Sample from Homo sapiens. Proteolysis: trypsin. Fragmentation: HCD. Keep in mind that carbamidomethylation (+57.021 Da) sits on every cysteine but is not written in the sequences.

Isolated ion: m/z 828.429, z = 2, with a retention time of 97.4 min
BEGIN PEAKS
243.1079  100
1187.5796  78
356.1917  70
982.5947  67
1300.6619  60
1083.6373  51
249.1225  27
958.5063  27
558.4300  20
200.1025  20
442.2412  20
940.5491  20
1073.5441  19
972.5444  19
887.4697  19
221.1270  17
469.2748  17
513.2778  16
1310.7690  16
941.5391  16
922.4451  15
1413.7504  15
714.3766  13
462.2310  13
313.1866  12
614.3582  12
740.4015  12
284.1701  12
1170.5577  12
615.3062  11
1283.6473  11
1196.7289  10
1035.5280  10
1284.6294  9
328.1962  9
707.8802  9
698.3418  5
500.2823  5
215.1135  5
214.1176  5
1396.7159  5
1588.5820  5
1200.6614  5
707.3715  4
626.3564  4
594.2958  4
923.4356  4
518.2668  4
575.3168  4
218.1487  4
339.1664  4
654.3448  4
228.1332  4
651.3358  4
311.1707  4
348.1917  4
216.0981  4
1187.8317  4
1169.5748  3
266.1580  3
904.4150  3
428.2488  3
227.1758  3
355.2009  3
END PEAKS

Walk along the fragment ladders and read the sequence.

The neutral mass is 1654.843 Da for the 2+ precursor at m/z 828.429.

y-ion ladder, read starting at the C-terminus, from H2O plus a proton (19.018):
y2 284.1701: +265.1523 = tentatively H + K, order unknown
y4 442.2412: +158.0711 = tentatively A + S, or G + T, order unknown
y5 513.2778: +71.0366 = A
y6 626.3564: +113.0786 = L/I
y7 740.4015: +114.0451 = N
y8 887.4697: +147.0682 = F
y9 958.5063: +71.0366 = A
y10 1073.5441: +115.0378 = D
y11 1187.5796: +114.0355 = N
y12 1300.6619: +113.0823 = L/I
y13 1413.7504: +113.0885 = L/I
What is left from the last y ion to MH+: 242.10 = tentatively N + Q, order unknown

b ions, from the N-terminus, starting at a proton (1.007):
b2 243.1079: +242.1006 = tentatively N + Q, order unknown
b3 356.1917: +113.0838 = L/I
b4 469.2748: +113.0831 = L/I
b6 698.3418: +229.0670 = tentatively D + N, order unknown

What the steps support is [242.1006]LLNDAFNLA[158.0711][265.1523]; they leave the rest open. Mass does not tell L from I, so L stands for either.

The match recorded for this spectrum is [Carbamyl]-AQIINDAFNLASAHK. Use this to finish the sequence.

242.1006 = [Carbamyl]-AQ (calculated 242.102)
158.0711 = SA (calculated 158.069)
265.1523 = HK (calculated 265.154)
The whole peptide comes to 1654.843 Da, against 1654.843 measured.

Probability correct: 99%
Explained peaks: y2 = 284.1701 | y4 = 442.2412 | y5 = 513.2778 | y6 = 626.3564 | y7 = 740.4015 | y8 = 887.4697 | y9 = 958.5063 | y10 = 1073.5441 | y11 = 1187.5796 | y11++ = 594.2958 | y12 = 1300.6619 | y13 = 1413.7504 | y13++ = 707.3715 | b2 = 243.1079 | b3 = 356.1917 | b4 = 469.2748 | b6 = 698.3418 | y2-H2O = 266.1580 | y11-H2O = 1169.5748 | y11-NH3 = 1170.5577 | y13-NH3 = 1396.7159 | b3-NH3 = 339.1664 | b12-H2O = 1283.6473 | b12-NH3 = 1284.6294 | a2 = 215.1135 | a3 = 328.1962 | II internal = 227.1758 | IN internal = 228.1332